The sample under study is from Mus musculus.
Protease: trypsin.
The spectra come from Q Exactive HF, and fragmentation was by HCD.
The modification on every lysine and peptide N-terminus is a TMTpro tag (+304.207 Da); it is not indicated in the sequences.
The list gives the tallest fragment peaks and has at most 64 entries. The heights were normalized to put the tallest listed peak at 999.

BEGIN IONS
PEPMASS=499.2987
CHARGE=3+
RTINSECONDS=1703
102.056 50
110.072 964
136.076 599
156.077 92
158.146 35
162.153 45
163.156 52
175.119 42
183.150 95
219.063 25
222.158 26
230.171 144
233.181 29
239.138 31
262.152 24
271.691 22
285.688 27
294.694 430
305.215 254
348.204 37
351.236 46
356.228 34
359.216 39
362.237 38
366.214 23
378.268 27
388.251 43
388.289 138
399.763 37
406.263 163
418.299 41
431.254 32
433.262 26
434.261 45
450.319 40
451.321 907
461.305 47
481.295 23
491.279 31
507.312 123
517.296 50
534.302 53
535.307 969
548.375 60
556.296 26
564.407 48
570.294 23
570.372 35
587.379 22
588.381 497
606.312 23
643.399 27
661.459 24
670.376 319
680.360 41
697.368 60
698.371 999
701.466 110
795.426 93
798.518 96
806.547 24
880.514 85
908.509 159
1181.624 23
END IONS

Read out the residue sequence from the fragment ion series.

In neutral form, the 3+ precursor at m/z 499.2987 has a mass of 1494.874 Da.

The y ions, taken from the C-terminus, build up from water plus a proton (19.018):
y1 451.321: +432.303 = K(+304.21)
y2 588.381: +137.060 = H
y3 701.466: +113.085 = L/I
y4 798.518: +97.052 = P
MH+ minus the last y ion: 697.36 = a stretch that the mass alone does not identify

The b series goes from the N-terminus, and its starting value is a proton (1.007):
b1 406.263: +405.256 = T with the terminal +304.21
b2 535.307: +129.044 = E
b3 698.371: +163.064 = Y
b4 795.426: +97.055 = P
b5 908.509: +113.083 = L/I
Going from the last b ion to the whole peptide (MH+ minus water): 569.36 = a gap that may be H + K(+304.21) (this step gives no order)

Matched to TEYPLHK, 1494.869 Da calc. The ladders do not distinguish L from I.

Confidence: 99%
Fragment ions: 102.06 -> immonium E; 110.07 -> immonium H; 136.08 -> immonium Y; 294.69 -> y2²⁺; 305.22 -> intact tag; 348.20 -> internal-PLH; 351.24 -> y3²⁺; 378.27 -> a1; 399.76 -> y4²⁺; 406.26 -> b1; 451.32 -> y1; 481.30 -> y5²⁺; 507.31 -> a2; 517.30 -> b2-H2O; 535.31 -> b2; 570.37 -> y2-H2O; 588.38 -> y2; 670.38 -> a3; 680.36 -> b3-H2O; 698.37 -> b3; 701.47 -> y3; 795.43 -> b4; 798.52 -> y4; 880.51 -> a5; 908.51 -> b5